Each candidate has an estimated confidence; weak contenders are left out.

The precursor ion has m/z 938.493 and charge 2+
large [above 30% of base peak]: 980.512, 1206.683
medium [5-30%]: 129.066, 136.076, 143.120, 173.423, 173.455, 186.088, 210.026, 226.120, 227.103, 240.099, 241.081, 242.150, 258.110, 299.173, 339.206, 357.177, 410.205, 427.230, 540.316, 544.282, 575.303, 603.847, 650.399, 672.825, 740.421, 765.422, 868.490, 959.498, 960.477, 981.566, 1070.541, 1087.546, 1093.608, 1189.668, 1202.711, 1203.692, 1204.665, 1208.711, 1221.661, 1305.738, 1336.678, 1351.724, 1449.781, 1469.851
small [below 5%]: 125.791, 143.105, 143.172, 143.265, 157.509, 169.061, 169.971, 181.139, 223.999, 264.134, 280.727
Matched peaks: 980.512 (y8); 1336.678 (y11); 1093.608 (y9); 1449.781 (y12); 1221.661 (y10); 186.088 (b2); 299.173 (b3); 427.230 (b4); 650.399 (y5); 765.422 (y6); 410.205 (b4-NH3); 540.316 (b5); 357.177 (int. QID); 181.139 (y1); 169.061 (b2-NH3)
Shortlist:
1. ANLQIDQINTDLNLER[+6.0201]: 0.99
Modified residues: a heavy SILAC label on R16; Calculated monoisotopic mass: 1874.9793 Da; Backbone bonds with an ion: 10 of 15; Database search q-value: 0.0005; Protein: Myosin-9 (MYH9, P35579); Protein's organism: Homo sapiens; Measured neutral mass: 1874.971 Da

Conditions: The sample originates from Homo sapiens. The study captures proteins bound to CGG repeat RNA inside cells to find regulators of repeat-associated non-AUG (RAN) translation in FXTAS. HEK293T cells were SILAC-labelled, with light cells expressing a PP7-tagged AUG-nLuc control RNA, medium cells a CGG100 repeat RNA and heavy cells a GGGGCC70 repeat RNA. Tagged RNAs were pulled down via FLAG-tagged PP7 coat protein under basal conditions or after thapsigargin-induced stress, in two independent experiments. The protease here was trypsin. Fragmentation was carried out by HCD, with Orbitrap Fusion as the instrument.